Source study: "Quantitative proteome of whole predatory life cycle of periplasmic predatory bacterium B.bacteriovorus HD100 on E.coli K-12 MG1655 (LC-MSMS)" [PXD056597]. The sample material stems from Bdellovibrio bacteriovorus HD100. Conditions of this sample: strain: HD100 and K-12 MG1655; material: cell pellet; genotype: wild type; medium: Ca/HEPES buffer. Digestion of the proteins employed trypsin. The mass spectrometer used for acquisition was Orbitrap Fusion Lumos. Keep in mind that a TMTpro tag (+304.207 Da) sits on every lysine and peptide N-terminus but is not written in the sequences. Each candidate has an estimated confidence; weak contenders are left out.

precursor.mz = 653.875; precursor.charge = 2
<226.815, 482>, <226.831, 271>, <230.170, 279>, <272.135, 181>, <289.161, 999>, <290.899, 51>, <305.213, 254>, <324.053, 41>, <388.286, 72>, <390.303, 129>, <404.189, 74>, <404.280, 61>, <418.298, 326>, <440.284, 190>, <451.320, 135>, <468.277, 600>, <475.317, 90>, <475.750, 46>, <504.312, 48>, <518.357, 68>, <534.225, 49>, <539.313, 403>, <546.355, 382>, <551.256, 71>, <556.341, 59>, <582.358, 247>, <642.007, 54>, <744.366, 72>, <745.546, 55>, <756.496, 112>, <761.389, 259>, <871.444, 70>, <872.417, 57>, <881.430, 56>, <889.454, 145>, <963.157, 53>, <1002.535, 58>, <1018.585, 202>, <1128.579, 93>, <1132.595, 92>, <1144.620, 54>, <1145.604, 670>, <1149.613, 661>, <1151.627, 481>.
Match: IQPLFDNR, 99%
Modifications: only the fixed ones; Molecular formula: C53[13C]7H96N14[15N]2O16; Monoisotopic mass: 1305.7366 Da; Source protein: Cis/trans isomerase (cti, Q6MMH8); Protein positions: 59-66
Annotated peaks:
- y2, 289.161
- y3, 404.189
- y4, 551.256
- y6, 761.389
- y7, 889.454
- b1, 418.298
- b2, 546.355
- b4, 756.496
- b6, 1018.585
- y2-NH3, 272.135
- y4-NH3, 534.225
- y6-NH3, 744.366
- y7-H2O, 871.444
- y7-NH3, 872.417
- a1, 390.303
- a2, 518.357
- whole tag, 305.213